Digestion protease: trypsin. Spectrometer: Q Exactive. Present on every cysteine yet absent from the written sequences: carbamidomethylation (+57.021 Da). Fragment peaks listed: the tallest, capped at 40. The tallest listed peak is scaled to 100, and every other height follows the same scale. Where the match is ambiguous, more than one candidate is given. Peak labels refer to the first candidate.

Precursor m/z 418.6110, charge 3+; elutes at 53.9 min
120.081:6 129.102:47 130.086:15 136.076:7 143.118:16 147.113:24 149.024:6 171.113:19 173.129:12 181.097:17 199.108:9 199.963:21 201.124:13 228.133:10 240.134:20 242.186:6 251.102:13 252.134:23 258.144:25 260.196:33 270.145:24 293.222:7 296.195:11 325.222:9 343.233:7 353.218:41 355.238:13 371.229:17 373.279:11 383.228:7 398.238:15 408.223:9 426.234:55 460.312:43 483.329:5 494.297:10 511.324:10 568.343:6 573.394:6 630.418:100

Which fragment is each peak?
129.10 = y1-H2O | 130.09 = y1-NH3 | 147.11 = y1 | 240.13 = int. GLS-H2O | 242.19 = b2 | 252.13 = int. PTA-H2O | 258.14 = int. GLS | 260.20 = y2 | 270.15 = int. PTA | 371.23 = int. IGLS | 373.28 = y3 | 383.23 = int. PTAI | 398.24 = int. KPTA | 460.31 = y4 | 483.33 = a5 | 494.30 = b5-NH3 | 511.32 = b5 | 573.39 = y5 | 630.42 = y6

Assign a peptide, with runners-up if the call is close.
IKPTAIGLSLIK, probability 98%

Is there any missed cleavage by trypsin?
No, none.